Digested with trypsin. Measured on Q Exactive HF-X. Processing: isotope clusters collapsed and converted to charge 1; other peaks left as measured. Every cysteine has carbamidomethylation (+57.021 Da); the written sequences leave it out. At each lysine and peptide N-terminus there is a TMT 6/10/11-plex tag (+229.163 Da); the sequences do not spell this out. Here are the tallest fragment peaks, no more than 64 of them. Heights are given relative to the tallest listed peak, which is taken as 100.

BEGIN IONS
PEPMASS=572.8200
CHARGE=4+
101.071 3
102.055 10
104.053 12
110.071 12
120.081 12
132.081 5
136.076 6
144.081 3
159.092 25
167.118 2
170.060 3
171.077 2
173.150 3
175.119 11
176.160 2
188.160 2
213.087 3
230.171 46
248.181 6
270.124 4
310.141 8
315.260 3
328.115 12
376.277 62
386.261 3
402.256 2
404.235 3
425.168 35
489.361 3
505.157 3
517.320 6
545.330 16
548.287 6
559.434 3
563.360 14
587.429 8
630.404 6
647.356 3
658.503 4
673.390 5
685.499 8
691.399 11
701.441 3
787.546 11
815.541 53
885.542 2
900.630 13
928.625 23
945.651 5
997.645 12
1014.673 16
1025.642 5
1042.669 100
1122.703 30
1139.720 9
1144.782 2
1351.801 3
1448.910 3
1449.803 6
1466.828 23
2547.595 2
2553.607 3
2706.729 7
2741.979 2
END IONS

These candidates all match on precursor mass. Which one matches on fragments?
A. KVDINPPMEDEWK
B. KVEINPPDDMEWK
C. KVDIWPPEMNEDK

Selected: B, KVEINPPDDMEWK.

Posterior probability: 99%
Ion assignments: 376.277 = y1, 691.399 = y3, 587.429 = b1, 815.541 = b3, 928.625 = b4, 1042.669 = b5, 1139.720 = b6, 1351.801 = b8, 1466.828 = b9, 545.330 = y2-NH3, 673.390 = y3-H2O, 1025.642 = b5-NH3, 1122.703 = b6-NH3, 1449.803 = b9-NH3, 559.434 = a1, 658.503 = a2, 787.546 = a3, 900.630 = a4, 1014.673 = a5, 213.087 = internal-PD, 310.141 = internal-PPD, 328.115 = internal-PDD, 425.168 = internal-PPDD, 102.055 = immonium E, 104.053 = immonium M, 159.092 = immonium W, 230.171 = intact tag